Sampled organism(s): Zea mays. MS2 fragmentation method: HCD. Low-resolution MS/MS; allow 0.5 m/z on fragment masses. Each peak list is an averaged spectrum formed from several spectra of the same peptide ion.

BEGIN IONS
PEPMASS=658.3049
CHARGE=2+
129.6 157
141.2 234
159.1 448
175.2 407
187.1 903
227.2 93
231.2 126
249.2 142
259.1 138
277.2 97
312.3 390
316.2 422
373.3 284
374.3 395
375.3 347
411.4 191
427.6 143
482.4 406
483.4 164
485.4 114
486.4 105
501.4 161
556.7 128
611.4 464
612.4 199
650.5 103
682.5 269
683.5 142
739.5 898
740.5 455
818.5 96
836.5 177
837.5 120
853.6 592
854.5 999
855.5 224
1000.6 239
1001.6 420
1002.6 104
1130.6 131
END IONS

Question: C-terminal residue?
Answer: Arginine (R)

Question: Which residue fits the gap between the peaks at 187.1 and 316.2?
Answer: Peak-to-peak difference 129.1; matches glutamate (E), residue mass 129.0.

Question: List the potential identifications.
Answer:
- GEEFNGAEAVHR | almost certain, 99%

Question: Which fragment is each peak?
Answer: 159.1 a2 | 175.2 y1 | 187.1 b2 | 312.3 y2 | 316.2 b3 | 411.4 y3 | 427.6 y8^2+ | 482.4 y4 | 483.4 y4 13C | 611.4 y5 | 612.4 y5 13C | 682.5 y6 | 683.5 y6 13C | 739.5 y7 | 740.5 y7 13C | 836.5 y8-NH3 | 837.5 y8-NH3 13C | 853.6 y8 | 1000.6 y9